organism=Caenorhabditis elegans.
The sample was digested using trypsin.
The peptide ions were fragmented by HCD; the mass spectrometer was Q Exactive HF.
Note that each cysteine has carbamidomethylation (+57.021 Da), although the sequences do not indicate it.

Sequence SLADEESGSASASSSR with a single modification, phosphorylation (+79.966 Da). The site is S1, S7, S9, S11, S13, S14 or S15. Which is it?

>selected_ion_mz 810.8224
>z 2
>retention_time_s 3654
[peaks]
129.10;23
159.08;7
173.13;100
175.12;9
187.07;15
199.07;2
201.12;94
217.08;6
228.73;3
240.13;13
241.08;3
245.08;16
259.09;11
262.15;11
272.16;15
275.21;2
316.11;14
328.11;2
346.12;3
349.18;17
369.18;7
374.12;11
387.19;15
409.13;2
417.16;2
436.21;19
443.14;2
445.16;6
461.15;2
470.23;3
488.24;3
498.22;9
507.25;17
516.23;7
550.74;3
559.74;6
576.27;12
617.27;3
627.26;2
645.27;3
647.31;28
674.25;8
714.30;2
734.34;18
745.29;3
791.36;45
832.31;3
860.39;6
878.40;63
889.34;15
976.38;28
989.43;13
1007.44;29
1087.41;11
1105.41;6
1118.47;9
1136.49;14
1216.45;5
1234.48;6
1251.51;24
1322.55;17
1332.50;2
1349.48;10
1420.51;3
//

S11 is the site: SLADEESGSAS(+79.97)ASSSR. Compatible with y6 at 674.25 and y7 at 745.29: S11. Not compatible: S9. y4 at 436.21 and y5 at 507.25 can be matched with the modification on S11, but not with it on S13. When tested against y3 at 349.18, y4 at 436.21 and y5 at 507.25, the placement at S11 holds and the placement at S14 does not.

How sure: confident, 98%
Ions assigned: 175.12 y1; 262.15 y2; 349.18 y3; 436.21 y4; 507.25 y5; 674.25 y6; 745.29 y7; 832.31 y8; 889.34 y9; 976.38 y10; 1105.41 y11; 1349.48 y13; 1420.51 y14; 201.12 b2; 272.16 b3; 387.19 b4; 516.23 b5; 645.27 b6; 576.27 y6-H3PO4; 647.31 y7-H3PO4; 734.34 y8-H3PO4; 791.36 y9-H3PO4; 878.40 y10-H3PO4; 1007.44 y11-H3PO4; 1087.41 y11-H2O; 1136.49 y12-H3PO4; 1216.45 y12-H2O; 1251.51 y13-H3PO4; 1322.55 y14-H3PO4; 369.18 b4-H2O; 498.22 b5-H2O; 627.26 b6-H2O; 714.30 b7-H2O; 173.13 a2; 488.24 a5; 159.08 int. SA; 187.07 int. AD; 199.07 int. ES-H2O; 217.08 int. ES; 241.08 int. EE-H2O; 245.08 int. DE; 259.09 int. EE; 316.11 int. ADE; 328.11 int. EES-H2O; 346.12 int. EES; 374.12 int. DEE; 445.16 int. ADEE; 461.15 int. DEES